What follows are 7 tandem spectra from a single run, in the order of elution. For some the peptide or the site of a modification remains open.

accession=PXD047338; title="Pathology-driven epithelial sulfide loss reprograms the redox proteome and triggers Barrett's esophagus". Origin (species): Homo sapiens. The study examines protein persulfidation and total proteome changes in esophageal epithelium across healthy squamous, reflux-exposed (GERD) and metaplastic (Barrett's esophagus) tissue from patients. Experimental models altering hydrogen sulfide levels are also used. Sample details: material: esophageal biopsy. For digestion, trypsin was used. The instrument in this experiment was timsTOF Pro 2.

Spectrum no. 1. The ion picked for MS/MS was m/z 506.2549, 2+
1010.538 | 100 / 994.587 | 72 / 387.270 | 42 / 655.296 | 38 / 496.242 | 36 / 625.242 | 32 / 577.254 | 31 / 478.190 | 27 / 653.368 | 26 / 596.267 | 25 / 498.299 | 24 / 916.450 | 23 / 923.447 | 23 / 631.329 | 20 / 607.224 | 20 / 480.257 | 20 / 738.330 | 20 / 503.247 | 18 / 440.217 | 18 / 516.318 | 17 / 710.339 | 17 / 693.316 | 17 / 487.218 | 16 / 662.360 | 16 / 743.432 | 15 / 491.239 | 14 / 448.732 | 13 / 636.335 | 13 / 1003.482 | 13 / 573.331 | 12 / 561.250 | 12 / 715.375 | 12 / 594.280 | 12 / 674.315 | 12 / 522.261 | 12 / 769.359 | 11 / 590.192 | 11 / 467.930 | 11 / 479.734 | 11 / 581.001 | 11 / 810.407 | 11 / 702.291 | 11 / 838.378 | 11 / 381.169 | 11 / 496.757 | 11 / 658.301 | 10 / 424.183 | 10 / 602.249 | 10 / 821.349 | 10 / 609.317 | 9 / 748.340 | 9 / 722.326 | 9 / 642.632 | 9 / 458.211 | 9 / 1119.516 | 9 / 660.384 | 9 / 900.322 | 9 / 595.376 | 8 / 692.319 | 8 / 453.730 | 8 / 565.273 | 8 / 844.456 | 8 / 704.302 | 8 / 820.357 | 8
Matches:
1) DLKDEIVR and an aluminium ion in place of three protons (+23.958 Da), position not fixed by the fragments (0.90)
Peaks accounted for: 387.270: y_3 | 625.242: b_5 | 478.190: b_4-H2O | 498.299: y_4-H2O | 631.329: y_5 | 607.224: b_5-H2O | 738.330: b_6 | 516.318: y_4 | 381.169: b_3 | 820.357: b_7-NH3

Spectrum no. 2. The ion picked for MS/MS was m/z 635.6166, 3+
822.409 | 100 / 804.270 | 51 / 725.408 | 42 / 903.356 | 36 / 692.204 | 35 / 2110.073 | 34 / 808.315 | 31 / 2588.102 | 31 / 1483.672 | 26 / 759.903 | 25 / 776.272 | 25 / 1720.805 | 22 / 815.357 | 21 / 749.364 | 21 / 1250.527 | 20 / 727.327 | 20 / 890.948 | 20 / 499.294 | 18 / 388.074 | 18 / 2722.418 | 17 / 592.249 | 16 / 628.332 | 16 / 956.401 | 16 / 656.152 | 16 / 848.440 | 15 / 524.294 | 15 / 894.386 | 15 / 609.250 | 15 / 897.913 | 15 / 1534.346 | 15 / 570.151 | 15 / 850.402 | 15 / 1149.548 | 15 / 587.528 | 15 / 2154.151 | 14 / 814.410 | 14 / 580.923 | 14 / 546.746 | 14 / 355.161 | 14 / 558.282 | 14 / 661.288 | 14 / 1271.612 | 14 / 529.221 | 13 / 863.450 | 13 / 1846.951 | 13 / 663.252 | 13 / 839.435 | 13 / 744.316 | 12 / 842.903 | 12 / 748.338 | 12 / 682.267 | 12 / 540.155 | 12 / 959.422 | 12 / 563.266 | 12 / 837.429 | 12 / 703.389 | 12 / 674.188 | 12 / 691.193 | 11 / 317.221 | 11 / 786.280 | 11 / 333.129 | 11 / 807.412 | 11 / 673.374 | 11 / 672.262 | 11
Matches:
1) FQM(ox)EDLVYNPEQVPR, carrying an aluminium ion in place of three protons (+23.958 Da) at an undetermined site (0.90)
Peaks accounted for: 822.409: y_7-NH3 | 804.270: b_6 | 725.408: y_6 | 903.356: b_7 | 815.357: y_13++ | 499.294: y_4 | 628.332: y_5 | 355.161: internal-PEQ | 839.435: y_7 | 691.193: b_5 | 786.280: b_6-H2O

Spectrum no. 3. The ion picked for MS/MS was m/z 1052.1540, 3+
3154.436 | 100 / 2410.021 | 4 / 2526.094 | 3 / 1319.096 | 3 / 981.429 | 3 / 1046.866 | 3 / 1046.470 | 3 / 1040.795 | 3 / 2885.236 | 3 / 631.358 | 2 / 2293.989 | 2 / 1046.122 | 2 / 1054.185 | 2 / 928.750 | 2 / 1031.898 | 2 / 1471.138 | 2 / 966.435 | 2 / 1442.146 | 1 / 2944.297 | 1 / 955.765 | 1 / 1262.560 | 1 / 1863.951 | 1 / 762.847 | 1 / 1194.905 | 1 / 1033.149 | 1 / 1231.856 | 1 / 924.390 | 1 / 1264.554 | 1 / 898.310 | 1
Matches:
1) VLSAM(ox)INSNDDNGVLAGN(deam)WSGTYTGGRDPR (0.30)
2) VLSAM(ox)INSNDDN(deam)GVLAGNWSGTYTGGRDPR (0.05)
3) anything else (0.65)
Positional isomers that this scan does not fully resolve.
Peaks accounted for (top candidate): 3154.436: precursor | 1319.096: y_25++ | 1046.470: precursor-NH3+++ | 631.358: b_6 | 1442.146: b_28++ | 1262.560: y_24++ | 762.847: y_14++

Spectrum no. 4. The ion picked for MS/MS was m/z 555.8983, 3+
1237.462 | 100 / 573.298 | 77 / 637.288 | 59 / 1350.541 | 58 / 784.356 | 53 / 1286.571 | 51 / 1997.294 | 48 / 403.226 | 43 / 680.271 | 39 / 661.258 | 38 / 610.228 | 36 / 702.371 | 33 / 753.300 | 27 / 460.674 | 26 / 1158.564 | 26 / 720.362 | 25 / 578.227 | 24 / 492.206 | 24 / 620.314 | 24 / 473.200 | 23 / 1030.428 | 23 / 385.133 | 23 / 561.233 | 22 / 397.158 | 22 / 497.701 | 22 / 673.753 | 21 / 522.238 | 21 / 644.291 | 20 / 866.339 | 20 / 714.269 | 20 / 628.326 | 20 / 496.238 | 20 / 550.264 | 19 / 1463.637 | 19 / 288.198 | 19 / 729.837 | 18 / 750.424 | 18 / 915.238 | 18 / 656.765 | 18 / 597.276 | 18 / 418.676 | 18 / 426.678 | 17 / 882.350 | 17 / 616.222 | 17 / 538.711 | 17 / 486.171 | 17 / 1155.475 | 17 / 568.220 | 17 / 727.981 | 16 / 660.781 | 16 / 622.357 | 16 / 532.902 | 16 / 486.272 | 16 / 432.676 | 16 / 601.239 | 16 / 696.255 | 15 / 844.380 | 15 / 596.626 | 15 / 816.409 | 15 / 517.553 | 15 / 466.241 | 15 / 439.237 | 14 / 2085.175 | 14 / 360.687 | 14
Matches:
1) DSLLQDGEFSM(ox)DLR, carrying an aluminium ion in place of three protons (+23.958 Da) at an undetermined site (0.90)
Peaks accounted for: 1237.462: y_10 | 573.298: y_5-CH4SO | 637.288: y_5 | 1350.541: y_11 | 784.356: y_6 | 403.226: y_3 | 610.228: y_10-H2O++ | 460.674: y_7-NH3++ | 720.362: y_6-CH4SO | 497.701: y_8++ | 550.264: y_4 | 1463.637: y_12 | 288.198: y_2 | 882.350: b_8

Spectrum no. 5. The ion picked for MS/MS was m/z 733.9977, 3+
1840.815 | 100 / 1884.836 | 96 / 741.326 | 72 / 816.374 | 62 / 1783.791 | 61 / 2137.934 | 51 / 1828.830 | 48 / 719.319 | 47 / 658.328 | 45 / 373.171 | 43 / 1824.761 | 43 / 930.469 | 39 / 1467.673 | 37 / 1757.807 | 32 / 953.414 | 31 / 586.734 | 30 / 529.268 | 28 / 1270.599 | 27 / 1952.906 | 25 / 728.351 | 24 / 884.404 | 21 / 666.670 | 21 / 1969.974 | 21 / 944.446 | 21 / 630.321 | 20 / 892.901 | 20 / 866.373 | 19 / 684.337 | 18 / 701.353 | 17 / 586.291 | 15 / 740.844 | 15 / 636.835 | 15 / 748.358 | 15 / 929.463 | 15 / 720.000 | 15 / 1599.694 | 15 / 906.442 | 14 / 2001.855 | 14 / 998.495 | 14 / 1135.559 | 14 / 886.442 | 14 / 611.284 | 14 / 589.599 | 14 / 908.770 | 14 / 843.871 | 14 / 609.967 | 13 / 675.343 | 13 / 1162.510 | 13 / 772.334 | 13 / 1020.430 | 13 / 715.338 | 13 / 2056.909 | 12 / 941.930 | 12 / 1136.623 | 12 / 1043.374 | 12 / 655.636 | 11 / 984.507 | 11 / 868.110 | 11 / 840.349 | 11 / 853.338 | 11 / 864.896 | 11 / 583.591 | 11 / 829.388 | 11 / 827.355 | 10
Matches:
1) SDLGPSYGGWQVLDATPQER plus an aluminium ion in place of three protons (+23.958 Da), site not determined (0.40)
2) anything else (0.60)
Peaks accounted for: 1884.836: y_17 | 373.171: b_4 | 953.414: y_8 | 529.268: y_4 | 630.321: y_5 | 684.337: y_6-NH3 | 701.353: y_6 | 740.844: y_13++ | 1020.430: b_10 | 840.349: y_7

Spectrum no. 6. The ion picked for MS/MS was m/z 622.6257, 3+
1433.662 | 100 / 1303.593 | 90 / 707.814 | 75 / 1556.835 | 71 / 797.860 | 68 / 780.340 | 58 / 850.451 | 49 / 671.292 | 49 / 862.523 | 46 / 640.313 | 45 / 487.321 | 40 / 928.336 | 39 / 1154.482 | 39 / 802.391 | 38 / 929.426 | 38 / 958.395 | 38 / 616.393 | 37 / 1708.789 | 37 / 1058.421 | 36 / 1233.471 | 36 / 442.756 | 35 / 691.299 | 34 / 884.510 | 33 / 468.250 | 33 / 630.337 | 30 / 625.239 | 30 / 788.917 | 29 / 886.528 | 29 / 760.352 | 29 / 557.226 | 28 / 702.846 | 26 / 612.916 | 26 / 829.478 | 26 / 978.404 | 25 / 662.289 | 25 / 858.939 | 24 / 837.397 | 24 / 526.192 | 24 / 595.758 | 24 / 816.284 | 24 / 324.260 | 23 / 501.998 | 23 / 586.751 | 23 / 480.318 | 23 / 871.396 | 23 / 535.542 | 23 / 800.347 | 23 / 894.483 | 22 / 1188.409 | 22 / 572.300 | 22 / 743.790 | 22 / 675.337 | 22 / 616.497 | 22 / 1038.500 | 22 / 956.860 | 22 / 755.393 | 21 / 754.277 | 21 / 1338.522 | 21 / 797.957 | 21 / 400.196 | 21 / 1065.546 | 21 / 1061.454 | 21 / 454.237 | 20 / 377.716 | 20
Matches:
1) SAIYQLEEEYENLLK, carrying an aluminium ion in place of three protons (+23.958 Da) at an undetermined site (0.40)
2) anything else (0.60)
Peaks accounted for: 1303.593: y_10 | 707.814: y_11-NH3++ | 797.860: y_12++ | 487.321: y_4 | 958.395: b_8 | 1233.471: b_10-NH3 | 595.758: y_9++ | 586.751: y_9-H2O++

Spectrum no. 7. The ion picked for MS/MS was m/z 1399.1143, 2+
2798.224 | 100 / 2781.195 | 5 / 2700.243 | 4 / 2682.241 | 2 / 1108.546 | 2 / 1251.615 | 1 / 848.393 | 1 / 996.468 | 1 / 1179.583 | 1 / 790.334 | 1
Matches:
1) SSSFSDTLEESS(ph)PIAAIFDTENLEK (0.30)
2) SSSFSDTLEES(ph)SPIAAIFDTENLEK (0.05)
3) anything else (0.65)
Positional isomers that this scan does not fully resolve.
Peaks accounted for (top candidate): 1108.546: y_9 | 848.393: y_7 | 1179.583: y_10